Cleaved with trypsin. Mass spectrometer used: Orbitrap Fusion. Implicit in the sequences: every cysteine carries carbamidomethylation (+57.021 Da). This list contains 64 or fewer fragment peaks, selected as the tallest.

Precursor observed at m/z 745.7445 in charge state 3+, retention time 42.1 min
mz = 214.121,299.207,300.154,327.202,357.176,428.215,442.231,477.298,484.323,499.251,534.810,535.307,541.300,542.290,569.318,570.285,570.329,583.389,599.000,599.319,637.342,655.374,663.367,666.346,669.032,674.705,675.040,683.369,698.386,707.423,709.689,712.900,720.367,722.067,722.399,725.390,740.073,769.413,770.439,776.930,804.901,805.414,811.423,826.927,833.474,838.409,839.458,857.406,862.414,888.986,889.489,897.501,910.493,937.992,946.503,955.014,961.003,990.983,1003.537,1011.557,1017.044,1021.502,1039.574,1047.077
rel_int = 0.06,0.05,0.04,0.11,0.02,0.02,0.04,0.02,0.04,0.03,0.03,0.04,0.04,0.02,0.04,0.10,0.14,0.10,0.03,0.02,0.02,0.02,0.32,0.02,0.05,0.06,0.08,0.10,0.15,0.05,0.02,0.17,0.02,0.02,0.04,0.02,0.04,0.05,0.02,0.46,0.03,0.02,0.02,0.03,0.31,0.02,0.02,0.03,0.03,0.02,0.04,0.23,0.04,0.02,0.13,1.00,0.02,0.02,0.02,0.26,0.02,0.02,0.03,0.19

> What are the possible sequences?
AAAIDQLQVWADRVN[+0.9840]VPIVR
Assignment confidence: 98%
Could also be: n/a

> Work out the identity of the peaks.
955.014 = y16^2; 776.930 = y13^2; 663.367 = y11^2; 833.474 = y14^2; 1011.557 = y17^2; 897.501 = y15^2; 1047.077 = y18^2; 712.900 = y12^2; 698.386 = y18^3; 570.329 = y10^2; 946.503 = y16-NH3^2; 327.202 = b4; 683.369 = b7; 570.285 = b6; 583.389 = y5; 675.040 = y17^3 M+1; 214.121 = b3; 674.705 = y17^3; 299.207 = a4; 769.413 = b14^2; 722.399 = y19^3 M+1; 484.323 = y4; 442.231 = b5; 300.154 = internal-AID; 535.307 = y9^2 M+1; 910.493 = b9; 889.489 = y15-NH3^2 M+1; 740.073 = p-NH3^3; 534.810 = y9^2; 826.927 = b15^2; 888.986 = y15-NH3^2; 811.423 = b8; 666.346 = b7-NH3; 655.374 = a7; 542.290 = a6; 428.215 = internal-AIDQ; 722.067 = y19^3; 357.176 = internal-IDQ; 477.298 = y8^2